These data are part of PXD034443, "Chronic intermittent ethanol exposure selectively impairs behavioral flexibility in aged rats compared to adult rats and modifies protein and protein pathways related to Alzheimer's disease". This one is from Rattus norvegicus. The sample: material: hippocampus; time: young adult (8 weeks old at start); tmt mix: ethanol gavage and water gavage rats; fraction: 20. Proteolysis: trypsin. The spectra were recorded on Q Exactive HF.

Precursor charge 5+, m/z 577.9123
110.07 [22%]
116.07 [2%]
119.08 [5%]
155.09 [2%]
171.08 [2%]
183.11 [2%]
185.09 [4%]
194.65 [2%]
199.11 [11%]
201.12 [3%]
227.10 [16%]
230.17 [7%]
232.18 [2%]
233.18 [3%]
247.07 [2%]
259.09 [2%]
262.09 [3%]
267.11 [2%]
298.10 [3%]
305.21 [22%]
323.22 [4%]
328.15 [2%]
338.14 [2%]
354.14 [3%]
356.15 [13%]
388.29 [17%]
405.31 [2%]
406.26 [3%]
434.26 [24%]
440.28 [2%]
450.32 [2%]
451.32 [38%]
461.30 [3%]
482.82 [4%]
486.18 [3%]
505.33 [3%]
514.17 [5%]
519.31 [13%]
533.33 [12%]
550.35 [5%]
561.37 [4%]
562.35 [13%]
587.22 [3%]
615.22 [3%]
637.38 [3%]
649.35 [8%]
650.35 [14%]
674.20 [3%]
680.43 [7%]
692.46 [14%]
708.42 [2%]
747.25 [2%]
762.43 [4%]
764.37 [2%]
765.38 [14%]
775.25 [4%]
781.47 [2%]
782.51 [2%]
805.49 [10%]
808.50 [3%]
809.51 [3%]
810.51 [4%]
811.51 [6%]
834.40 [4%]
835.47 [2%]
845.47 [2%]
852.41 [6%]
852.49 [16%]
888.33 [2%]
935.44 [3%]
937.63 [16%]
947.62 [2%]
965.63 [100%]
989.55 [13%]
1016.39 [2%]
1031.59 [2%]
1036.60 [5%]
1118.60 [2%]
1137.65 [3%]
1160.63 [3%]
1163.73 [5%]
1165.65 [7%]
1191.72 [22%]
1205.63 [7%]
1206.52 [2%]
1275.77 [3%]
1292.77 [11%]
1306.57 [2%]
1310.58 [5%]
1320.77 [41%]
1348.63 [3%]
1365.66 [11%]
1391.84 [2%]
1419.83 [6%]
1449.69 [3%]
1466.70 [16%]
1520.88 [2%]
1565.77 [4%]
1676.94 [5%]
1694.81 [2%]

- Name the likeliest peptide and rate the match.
  (tmtpro)-EVK(tmtpro)PEEVTC(cam)SEHC(cam)LQK(tmtpro) [99%]

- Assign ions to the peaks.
  y1 +K(tmtpro): 451.32
y3 +LQ: 692.46
y4 +C(cam): 852.49
y5 +H: 989.55
y6 +E: 1118.60
y7 +S: 1205.63
y8 +C(cam): 1365.66
y9 +T: 1466.70
y10 +V: 1565.77
y11 +E: 1694.81
b1 +(tmtpro)-E: 434.26
b2 +V: 533.33
b3 +K(tmtpro): 965.63
b5 +PE: 1191.72
b6 +E: 1320.77
b7 +V: 1419.83
b8 +T: 1520.88
y2-H2O: 561.37
y2-NH3: 562.35
y4-NH3: 835.47
y8-NH3: 1348.63
y9-NH3: 1449.69
b3-H2O: 947.62
a1: 406.26
a2: 505.33
a3: 937.63
a5: 1163.73
a6: 1292.77
a7: 1391.84
int. VT-H2O: 183.11
int. PE-CO: 199.11
int. VT: 201.12
int. PE: 227.10
int. EE: 259.09
int. TC(cam): 262.09
int. EH: 267.11
int. HC(cam): 298.10
int. PEE-H2O: 338.14
int. SEH: 354.14
int. PEE: 356.15
int. C(cam)SEH: 514.17
Imm-H: 110.07
intact tag: 305.21